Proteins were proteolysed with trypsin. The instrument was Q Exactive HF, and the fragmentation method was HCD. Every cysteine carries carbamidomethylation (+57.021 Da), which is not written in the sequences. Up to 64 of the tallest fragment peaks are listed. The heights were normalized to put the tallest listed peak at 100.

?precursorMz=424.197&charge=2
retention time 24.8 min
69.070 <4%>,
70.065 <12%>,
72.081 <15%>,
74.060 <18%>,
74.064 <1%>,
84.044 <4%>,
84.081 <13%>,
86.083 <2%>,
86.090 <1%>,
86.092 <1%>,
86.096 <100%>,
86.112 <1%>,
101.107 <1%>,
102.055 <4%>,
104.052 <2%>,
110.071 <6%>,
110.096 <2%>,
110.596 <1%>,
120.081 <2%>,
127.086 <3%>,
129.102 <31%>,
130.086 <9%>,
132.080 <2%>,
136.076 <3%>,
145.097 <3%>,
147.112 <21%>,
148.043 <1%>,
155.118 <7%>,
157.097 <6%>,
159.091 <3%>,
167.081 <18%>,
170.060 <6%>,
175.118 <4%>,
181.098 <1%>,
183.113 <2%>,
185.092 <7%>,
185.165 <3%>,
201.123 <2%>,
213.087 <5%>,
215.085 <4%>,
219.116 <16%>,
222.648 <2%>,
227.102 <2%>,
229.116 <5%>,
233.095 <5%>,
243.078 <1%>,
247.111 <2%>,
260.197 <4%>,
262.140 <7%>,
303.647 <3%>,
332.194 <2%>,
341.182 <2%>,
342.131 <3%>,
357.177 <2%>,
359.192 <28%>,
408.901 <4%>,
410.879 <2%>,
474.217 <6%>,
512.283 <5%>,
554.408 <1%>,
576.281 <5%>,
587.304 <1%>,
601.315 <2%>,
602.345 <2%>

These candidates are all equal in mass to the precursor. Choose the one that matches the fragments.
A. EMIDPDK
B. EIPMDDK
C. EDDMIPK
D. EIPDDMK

A. Matched fragment ions of the b and y series: 5 for A, 2 for B, 1 for C and 1 for D.

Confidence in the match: 98%
Peak assignments: Imm-P at 70.065, Imm-E-H2O at 84.044, Imm-K-NH3 at 84.081, Imm-L/I at 86.096, Imm-K at 101.107, a1 at 102.055, Imm-M at 104.052, y1-H2O at 129.102, y1-NH3 at 130.086, y1 at 147.112, int(DP-CO) at 185.092, int(ID-CO) at 201.123, int(DP) at 213.087, int(ID) at 229.116, a2 at 233.095, b2-H2O at 243.078, y2 at 262.140, y3-H2O at 341.182, y3 at 359.192, y4 at 474.217, y5 at 587.304